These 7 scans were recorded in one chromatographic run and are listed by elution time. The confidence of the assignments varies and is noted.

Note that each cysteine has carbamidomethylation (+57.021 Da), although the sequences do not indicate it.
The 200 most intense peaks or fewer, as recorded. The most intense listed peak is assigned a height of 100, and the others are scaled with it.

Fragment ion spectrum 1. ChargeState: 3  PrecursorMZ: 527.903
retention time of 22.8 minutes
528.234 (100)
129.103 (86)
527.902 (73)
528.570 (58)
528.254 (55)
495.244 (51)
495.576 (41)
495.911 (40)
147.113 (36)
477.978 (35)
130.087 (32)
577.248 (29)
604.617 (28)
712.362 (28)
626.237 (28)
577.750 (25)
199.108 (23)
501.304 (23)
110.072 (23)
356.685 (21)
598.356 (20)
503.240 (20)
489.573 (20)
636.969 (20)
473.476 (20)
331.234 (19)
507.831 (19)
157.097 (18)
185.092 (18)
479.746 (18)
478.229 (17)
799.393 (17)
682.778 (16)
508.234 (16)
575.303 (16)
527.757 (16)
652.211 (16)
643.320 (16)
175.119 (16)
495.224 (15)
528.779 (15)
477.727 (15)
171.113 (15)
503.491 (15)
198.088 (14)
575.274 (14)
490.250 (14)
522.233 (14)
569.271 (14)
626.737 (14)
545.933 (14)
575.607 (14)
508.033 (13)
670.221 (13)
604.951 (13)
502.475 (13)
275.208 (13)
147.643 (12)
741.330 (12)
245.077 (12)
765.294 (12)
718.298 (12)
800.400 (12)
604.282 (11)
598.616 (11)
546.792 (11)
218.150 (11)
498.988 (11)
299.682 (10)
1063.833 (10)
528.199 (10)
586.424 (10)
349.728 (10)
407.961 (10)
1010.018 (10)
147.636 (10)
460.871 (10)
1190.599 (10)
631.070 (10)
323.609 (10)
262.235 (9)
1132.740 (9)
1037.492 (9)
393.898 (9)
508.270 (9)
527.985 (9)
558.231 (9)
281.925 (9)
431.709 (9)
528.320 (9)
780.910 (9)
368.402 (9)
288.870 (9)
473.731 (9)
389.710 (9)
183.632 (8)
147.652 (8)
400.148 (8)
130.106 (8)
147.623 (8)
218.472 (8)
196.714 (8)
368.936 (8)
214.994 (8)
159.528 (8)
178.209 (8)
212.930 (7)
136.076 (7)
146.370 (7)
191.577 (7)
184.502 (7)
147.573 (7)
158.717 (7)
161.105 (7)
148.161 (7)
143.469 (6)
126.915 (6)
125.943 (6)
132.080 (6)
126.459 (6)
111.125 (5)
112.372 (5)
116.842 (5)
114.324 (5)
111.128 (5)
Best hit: RSS[Phospho]DGSLSHEDLAK
Probability correct: 55%
Close rivals: RS[Phospho]SDGSLSHEDLAK 40%
Fragment annotation (first sequence):
| m/z | ion |
|---|---|
| 528.234 | parent+++ isotope |
| 129.103 | y1-H2O |
| 527.902 | parent+++ |
| 528.570 | parent+++ 2nd isotope |
| 495.244 | parent-H3PO4+++ |
| 495.576 | parent-H3PO4+++ isotope |
| 495.911 | parent-H3PO4+++ 2nd isotope |
| 147.113 | y1 |
| 130.087 | y1-NH3 |
| 577.248 | b11-H3PO4++ |
| 712.362 | y6 |
| 626.237 | b11++ |
| 577.750 | b11-H3PO4++ isotope |
| 110.072 | immonium H |
| 356.685 | y6++ |
| 331.234 | y3 |
| 799.393 | y7 |
| 682.778 | b12++ |
| 575.303 | y5 |
| 652.211 | b6-H2O |
| 495.224 | HEDL internal |
| 626.737 | b11++ isotope |
| 670.221 | b6 |
| 765.294 | b7-H2O |
| 718.298 | b13++ |
| 800.400 | y7 isotope |
| 218.150 | y2 |
| 130.106 | y1-H2O isotope |

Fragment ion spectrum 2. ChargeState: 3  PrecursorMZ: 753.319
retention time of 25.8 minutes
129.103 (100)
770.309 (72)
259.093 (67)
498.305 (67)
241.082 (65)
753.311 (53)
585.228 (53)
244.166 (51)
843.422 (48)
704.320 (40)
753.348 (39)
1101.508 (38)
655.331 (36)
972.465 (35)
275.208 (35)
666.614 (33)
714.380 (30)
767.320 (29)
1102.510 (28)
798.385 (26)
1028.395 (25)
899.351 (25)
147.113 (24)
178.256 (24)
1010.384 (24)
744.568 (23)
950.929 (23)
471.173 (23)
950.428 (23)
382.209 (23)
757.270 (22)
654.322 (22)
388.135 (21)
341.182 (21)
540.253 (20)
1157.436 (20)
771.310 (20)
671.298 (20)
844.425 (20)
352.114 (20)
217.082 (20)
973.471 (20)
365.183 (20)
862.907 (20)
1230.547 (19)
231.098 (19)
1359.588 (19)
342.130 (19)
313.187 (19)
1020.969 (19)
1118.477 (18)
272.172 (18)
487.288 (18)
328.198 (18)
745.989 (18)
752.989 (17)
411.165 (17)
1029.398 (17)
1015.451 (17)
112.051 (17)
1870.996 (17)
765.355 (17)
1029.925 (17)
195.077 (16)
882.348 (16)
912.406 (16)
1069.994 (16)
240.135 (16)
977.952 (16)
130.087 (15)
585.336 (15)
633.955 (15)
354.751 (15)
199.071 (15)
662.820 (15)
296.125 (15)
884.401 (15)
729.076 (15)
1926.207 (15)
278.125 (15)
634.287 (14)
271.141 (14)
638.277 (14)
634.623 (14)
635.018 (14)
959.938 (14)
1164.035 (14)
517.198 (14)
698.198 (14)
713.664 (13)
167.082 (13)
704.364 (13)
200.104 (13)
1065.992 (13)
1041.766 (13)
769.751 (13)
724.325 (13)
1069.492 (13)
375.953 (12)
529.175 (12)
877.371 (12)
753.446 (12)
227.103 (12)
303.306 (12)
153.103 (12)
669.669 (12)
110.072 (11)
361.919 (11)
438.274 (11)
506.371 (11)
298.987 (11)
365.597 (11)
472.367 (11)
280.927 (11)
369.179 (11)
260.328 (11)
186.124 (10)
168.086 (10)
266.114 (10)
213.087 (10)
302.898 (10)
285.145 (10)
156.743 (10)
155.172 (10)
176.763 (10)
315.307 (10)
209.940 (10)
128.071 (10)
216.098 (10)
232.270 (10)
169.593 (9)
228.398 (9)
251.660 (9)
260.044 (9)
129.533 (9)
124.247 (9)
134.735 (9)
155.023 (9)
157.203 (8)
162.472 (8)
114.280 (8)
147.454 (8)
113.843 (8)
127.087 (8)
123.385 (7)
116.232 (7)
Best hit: KAQAVSEEEEEEEGQSSS[Phospho]PK
Probability correct: 98%
Explained intensity: 33% | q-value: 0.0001
Fragment annotation:
| m/z | ion |
|---|---|
| 129.103 | y1-H2O |
| 770.309 | y7 |
| 498.305 | b5 |
| 585.228 | y5 |
| 244.166 | y2 |
| 843.422 | b8 |
| 1101.508 | b10 |
| 972.465 | b9 |
| 714.380 | b7 |
| 1102.510 | b10 isotope |
| 1028.395 | y9 |
| 899.351 | y8 |
| 147.113 | y1 |
| 1010.384 | y9-H2O |
| 382.209 | b4-NH3 |
| 388.135 | EEE internal |
| 1157.436 | y10 |
| 771.310 | y7 isotope |
| 671.298 | b12-H2O++ |
| 844.425 | b8 isotope |
| 973.471 | b9 isotope |
| 1230.547 | b11 |
| 1359.588 | b12 |
| 313.187 | y3-H3PO4 |
| 328.198 | b3 |
| 411.165 | y3 |
| 1029.398 | y9 isotope |
| 130.087 | y1-NH3 |
| 585.336 | b6 |
| 271.141 | AQA internal |

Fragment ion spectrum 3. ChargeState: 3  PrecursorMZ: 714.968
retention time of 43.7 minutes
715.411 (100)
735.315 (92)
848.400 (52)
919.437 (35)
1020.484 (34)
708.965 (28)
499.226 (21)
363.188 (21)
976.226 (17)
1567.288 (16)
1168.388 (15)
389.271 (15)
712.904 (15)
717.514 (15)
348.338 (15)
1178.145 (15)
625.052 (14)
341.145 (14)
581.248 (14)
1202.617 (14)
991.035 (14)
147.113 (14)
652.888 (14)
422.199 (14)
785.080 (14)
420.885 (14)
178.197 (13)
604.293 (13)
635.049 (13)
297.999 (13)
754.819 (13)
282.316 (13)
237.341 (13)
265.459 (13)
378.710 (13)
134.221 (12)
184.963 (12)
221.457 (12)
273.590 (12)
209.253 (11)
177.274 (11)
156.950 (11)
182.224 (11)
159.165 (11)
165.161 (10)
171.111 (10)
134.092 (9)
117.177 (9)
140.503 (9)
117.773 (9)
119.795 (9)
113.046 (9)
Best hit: TGRDS[Phospho]PENGETAIGAEDSEK
Probability correct: 75%
Close rivals: T[Phospho]GRDSPENGETAIGAEDSEK 15%
Fragment annotation (first sequence):
| m/z | ion |
|---|---|
| 735.315 | y7 |
| 848.400 | y8 |
| 919.437 | y9 |
| 1020.484 | y10 |
| 708.965 | parent-H2O+++ |
| 499.226 | b5-H3PO4 |
| 363.188 | y3 |
| 341.145 | PEN internal |
| 147.113 | y1 |

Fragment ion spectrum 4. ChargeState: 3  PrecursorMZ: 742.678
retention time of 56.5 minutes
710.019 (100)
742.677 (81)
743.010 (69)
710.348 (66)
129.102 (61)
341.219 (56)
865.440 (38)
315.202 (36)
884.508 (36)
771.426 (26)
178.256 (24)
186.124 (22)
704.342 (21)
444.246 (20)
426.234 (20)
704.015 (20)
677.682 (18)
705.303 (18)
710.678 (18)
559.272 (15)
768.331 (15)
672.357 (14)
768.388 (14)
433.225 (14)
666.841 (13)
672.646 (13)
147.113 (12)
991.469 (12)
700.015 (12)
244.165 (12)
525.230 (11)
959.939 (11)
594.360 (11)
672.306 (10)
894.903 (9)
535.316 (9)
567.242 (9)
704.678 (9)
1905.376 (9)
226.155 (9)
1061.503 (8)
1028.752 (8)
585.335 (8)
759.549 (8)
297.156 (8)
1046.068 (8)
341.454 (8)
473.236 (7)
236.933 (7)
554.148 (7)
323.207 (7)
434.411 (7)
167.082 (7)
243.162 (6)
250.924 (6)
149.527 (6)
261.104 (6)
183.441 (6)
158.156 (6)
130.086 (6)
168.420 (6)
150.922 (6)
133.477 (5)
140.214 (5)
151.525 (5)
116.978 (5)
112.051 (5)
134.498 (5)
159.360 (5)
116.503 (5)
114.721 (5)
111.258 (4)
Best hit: KGSAEGSS[Phospho]DEEGKLVIDEPAK
Probability correct: 45%
Close rivals: KGSAEGS[Phospho]SDEEGKLVIDEPAK 45%
Fragment annotation (first sequence):
| m/z | ion |
|---|---|
| 710.019 | parent-H3PO4+++ |
| 742.677 | parent+++ |
| 743.010 | parent+++ isotope |
| 710.348 | parent-H3PO4+++ isotope |
| 129.102 | y1-H2O |
| 315.202 | y3 |
| 884.508 | y8 |
| 771.426 | y7 |
| 186.124 | b2 |
| 444.246 | y4 |
| 426.234 | y4-H2O |
| 710.678 | parent-H3PO4+++ 2nd isotope |
| 559.272 | y5 |
| 672.357 | y6 |
| 147.113 | y1 |
| 991.469 | b20-H3PO4++ |
| 535.316 | y10++ |
| 473.236 | b5 |
| 130.086 | y1-NH3 |

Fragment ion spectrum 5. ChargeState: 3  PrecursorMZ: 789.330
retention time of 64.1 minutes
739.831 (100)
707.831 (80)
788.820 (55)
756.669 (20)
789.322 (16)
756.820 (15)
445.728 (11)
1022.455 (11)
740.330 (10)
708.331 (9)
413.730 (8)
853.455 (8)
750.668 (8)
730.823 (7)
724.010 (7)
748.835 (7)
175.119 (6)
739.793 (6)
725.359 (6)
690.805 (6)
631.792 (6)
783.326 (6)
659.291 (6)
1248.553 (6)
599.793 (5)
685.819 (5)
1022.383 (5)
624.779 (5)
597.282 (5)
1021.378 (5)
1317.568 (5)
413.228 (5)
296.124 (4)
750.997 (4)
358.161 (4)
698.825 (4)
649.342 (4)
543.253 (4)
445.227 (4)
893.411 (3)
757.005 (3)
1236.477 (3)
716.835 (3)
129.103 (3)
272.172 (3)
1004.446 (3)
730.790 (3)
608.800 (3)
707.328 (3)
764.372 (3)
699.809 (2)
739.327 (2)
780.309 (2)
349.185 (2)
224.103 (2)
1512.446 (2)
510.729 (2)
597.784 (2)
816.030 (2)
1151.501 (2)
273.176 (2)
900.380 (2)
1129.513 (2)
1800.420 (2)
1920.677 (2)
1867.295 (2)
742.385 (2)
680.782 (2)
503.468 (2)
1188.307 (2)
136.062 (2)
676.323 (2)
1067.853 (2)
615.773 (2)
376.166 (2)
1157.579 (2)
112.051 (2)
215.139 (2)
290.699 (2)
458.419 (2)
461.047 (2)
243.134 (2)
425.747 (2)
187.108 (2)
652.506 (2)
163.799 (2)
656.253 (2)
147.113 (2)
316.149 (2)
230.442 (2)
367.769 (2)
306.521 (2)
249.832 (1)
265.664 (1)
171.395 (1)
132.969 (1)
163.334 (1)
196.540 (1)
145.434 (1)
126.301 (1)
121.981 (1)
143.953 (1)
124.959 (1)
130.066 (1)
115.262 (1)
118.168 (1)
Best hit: ERQES[Phospho]LKS[Phospho]PEEEDQQAFR
Probability correct: 99%
Explained intensity: 17% | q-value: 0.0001
Fragment annotation:
| m/z | ion |
|---|---|
| 756.669 | parent-H3PO4+++ |
| 1022.455 | y8 |
| 853.455 | b7-H3PO4 |
| 175.119 | y1 |
| 725.359 | b6-H3PO4 |
| 783.326 | parent-H2O+++ |
| 659.291 | y11-H3PO4++ |
| 1248.553 | y10 |
| 624.779 | y10++ |
| 1317.568 | y11-H3PO4 |
| 649.342 | y5 |
| 543.253 | b4 |
| 893.411 | y7 |
| 757.005 | parent-H3PO4+++ isotope |
| 1004.446 | y8-H2O |
| 764.372 | y6 |
| 510.729 | b8-H3PO4++ |
| 1151.501 | y9 |
| 615.773 | y10-H2O++ |

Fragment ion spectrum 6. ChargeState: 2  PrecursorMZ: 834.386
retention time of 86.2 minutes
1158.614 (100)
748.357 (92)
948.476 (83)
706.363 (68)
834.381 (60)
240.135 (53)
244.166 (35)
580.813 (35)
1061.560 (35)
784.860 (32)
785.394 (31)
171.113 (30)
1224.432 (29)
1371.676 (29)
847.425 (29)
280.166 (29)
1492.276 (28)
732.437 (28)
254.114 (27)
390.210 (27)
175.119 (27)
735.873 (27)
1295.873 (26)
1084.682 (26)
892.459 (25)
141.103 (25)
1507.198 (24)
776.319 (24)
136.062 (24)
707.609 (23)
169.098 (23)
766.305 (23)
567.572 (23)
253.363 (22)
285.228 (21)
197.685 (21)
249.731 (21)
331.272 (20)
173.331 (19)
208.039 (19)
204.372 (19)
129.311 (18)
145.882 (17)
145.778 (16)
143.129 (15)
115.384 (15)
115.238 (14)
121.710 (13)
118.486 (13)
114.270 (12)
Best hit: ASSPS[Phospho]PLTVGTAESQR
Probability correct: 65%
Close rivals: ASS[Phospho]PSPLTVGTAESQR 30%
Fragment annotation (first sequence):
| m/z | ion |
|---|---|
| 1158.614 | y11 |
| 748.357 | y7 |
| 948.476 | y9 |
| 706.363 | y14-H3PO4++ |
| 834.381 | parent++ |
| 1061.560 | y10 |
| 785.394 | parent-H3PO4++ |
| 847.425 | y8 |
| 390.210 | y3 |
| 175.119 | y1 |

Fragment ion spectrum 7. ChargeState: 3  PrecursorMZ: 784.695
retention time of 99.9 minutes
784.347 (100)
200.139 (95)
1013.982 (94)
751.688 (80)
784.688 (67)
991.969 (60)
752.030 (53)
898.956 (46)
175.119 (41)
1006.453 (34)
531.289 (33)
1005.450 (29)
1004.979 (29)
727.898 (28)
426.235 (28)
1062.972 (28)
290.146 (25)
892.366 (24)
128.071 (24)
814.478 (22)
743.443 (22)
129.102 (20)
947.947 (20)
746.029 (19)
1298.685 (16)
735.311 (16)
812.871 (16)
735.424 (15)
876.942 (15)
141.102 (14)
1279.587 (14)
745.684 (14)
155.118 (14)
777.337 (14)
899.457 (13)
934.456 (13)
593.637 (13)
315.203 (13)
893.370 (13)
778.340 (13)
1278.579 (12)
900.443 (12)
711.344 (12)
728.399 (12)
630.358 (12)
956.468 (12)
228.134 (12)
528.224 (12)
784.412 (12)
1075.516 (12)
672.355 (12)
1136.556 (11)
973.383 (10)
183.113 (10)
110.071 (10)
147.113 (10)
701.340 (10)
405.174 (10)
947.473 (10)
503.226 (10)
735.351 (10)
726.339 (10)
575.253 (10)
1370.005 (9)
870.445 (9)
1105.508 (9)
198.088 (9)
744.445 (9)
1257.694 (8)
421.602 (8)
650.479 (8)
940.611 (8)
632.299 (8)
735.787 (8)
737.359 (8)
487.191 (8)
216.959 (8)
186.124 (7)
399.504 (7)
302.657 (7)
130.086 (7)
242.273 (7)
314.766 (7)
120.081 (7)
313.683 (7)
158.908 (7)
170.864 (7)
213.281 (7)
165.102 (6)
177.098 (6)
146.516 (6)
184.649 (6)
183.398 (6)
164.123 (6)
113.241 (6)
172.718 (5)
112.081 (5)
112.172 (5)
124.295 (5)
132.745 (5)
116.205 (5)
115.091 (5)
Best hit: NIDDGT[Phospho]SDRPYSHALVAGIDR
Probability correct: 50%
Close rivals: NIDDGTS[Phospho]DRPYSHALVAGIDR 50%
Fragment annotation (first sequence):
| m/z | ion |
|---|---|
| 200.139 | a2 |
| 1013.982 | y19-H3PO4++ |
| 784.688 | parent+++ |
| 898.956 | y17-H3PO4++ |
| 175.119 | y1 |
| 531.289 | y5 |
| 1005.450 | y18++ |
| 727.898 | y13++ |
| 1062.972 | y19++ |
| 290.146 | y2 |
| 814.478 | y8 |
| 743.443 | y7 |
| 947.947 | y17++ |
| 1298.685 | y12 |
| 812.871 | b15-H3PO4++ |
| 899.457 | y17-H3PO4++ isotope |
| 728.399 | y13++ isotope |
| 630.358 | y6 |
| 956.468 | y18-H3PO4++ |
| 228.134 | b2 |
| 110.071 | immonium H |
| 870.445 | y16-H3PO4++ |
| 744.445 | y7 isotope |

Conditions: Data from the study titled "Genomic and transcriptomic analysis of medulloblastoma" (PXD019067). Organism: Mus musculus. The study asks how loss of the nuclear-envelope phosphatase CTDNEP1 drives MYC-amplified medulloblastoma. Label-free phosphoproteomics compared primary cerebellar neural progenitor cells from Ctdnep1 conditional knockout mice with control mice to find candidate CTDNEP1 substrates. Sample details: material: cerebellar neural progenitor cells (primary culture); extract: phosphopeptides. Proteins were proteolysed with trypsin. Mass spectrometer used: LTQ Orbitrap Elite.